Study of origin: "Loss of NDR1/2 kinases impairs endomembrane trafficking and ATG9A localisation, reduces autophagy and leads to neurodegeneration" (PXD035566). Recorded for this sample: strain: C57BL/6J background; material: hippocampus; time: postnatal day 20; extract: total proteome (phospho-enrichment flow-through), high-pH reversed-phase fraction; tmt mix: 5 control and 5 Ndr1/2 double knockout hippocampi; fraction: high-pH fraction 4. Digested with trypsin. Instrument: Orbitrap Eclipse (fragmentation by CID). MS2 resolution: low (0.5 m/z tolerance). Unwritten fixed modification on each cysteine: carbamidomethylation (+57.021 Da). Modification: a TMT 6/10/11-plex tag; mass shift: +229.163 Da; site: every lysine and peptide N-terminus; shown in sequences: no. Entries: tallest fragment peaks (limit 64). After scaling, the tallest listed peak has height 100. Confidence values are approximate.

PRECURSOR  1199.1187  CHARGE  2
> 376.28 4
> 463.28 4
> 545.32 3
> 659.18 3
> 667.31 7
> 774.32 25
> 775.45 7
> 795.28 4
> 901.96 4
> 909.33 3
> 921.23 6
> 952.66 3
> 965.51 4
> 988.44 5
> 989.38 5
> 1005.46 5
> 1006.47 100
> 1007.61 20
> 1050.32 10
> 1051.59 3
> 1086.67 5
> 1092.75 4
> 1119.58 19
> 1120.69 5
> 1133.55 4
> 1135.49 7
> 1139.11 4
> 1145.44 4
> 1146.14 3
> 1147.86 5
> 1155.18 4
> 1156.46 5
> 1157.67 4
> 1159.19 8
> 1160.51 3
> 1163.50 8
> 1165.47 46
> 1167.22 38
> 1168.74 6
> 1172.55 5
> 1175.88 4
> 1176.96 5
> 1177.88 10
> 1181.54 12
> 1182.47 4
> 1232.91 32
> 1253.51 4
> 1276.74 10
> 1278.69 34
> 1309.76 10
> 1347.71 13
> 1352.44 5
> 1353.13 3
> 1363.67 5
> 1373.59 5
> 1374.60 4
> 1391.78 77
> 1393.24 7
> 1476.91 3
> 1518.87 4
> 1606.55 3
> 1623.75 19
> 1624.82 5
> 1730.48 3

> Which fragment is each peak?
376.28 y1, 463.28 y2, 667.31 y4, 795.28 y5, 909.33 y6, 1006.47 y7, 1119.58 y8, 1232.91 y9, 1347.71 y10, 1623.75 y12, 545.32 b3, 659.18 b4, 774.32 b5, 1050.32 b7, 1165.47 b8, 1278.69 b9, 1391.78 b10, 988.44 y7-H2O, 989.38 y7-NH3, 1373.59 b10-H2O, 1363.67 a10, 775.45 b5 iso1, 1007.61 y7 iso1, 1120.69 y8 iso1, 1624.82 y12 iso1

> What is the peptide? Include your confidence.
VSENDFEDLLPNQGFSK
Probability correct: 99%

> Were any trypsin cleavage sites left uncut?
No.

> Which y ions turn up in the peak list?
y1, y2, y4, y5, y6, y7, y8, y9, y10 and y12.

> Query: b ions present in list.
b3, b4, b5, b7, b8, b9 and b10.

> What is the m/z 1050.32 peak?
The annotation at m/z 1050.32 is b7, which stands for the first 7 residues (VSENDFE), charge 1+.